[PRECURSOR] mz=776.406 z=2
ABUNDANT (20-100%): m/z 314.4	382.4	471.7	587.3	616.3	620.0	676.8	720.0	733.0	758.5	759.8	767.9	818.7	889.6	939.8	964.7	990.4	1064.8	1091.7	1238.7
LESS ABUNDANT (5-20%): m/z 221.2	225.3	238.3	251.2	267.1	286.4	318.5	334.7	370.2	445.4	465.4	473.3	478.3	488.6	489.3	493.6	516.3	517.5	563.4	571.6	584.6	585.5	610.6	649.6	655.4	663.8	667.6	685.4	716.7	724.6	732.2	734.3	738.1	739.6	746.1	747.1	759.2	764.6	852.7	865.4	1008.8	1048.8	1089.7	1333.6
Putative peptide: SLLFTTAYELEHK
Match probability: 0.99
Not ruled out: none in contention
Mods: none
Elemental formula: C72H110N16O22
Theoretical neutral mass: 1550.7981 Da
Explained intensity: 41%
Backbone bonds with an ion: 8 of 12
Order not fixed by the main ion series: E9-K13
Labelled peaks: 286.4 [a3], 314.4 [b3], 445.4 [y7(2+)], 620.0 [y10(2+)], 655.4 [y5], 676.8 [y11(2+)], 733.0 [y12(2+)], 767.9 [p-18(2+)], 818.7 [y6], 889.6 [y7], 990.4 [y8], 1091.7 [y9], 1238.7 [y10]

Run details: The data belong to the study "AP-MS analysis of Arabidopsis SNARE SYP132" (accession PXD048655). The sample was taken from Arabidopsis thaliana. The digesting enzyme was trypsin. Instrument = LTQ Orbitrap Elite; fragmentation = CID. Fragment tolerance: 0.5 m/z.